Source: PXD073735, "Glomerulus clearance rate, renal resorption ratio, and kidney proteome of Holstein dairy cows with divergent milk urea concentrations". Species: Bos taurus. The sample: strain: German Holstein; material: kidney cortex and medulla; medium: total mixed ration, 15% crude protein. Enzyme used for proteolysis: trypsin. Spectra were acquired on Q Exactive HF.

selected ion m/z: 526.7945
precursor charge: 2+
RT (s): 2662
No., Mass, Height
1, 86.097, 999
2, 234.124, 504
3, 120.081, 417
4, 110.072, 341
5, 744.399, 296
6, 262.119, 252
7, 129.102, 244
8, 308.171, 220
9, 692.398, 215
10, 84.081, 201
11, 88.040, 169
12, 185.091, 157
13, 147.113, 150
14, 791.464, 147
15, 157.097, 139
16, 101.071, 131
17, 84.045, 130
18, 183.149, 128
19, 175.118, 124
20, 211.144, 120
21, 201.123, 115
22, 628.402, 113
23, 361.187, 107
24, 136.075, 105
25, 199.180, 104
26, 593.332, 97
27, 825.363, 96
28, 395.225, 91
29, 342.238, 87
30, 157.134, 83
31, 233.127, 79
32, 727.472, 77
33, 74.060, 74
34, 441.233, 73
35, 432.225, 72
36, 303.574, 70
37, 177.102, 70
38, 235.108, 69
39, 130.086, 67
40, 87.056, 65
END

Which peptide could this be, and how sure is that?
NFVVVM[+15.9949]VTK [high, 99%]

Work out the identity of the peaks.
a2 234.124
imm(F) 120.081
b2 262.119
y1-H2O 129.102
y6 692.398
imm(K-NH3) 84.081
y1 147.113
y7 791.464
y6-CH4SO 628.402
b3 361.187
y5 593.332
y7-CH4SO 727.472
imm(T) 74.060
y1-NH3 130.086
a1 87.056

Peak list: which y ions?
y1, y5, y6 and y7.

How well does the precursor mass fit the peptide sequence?
Error +0.8 ppm vs. calculated m/z 526.7941.

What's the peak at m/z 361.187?
Peak at m/z 361.187, assigned b3: the first 3 residues (NFV), charge 1+.

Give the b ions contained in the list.
b2 and b3.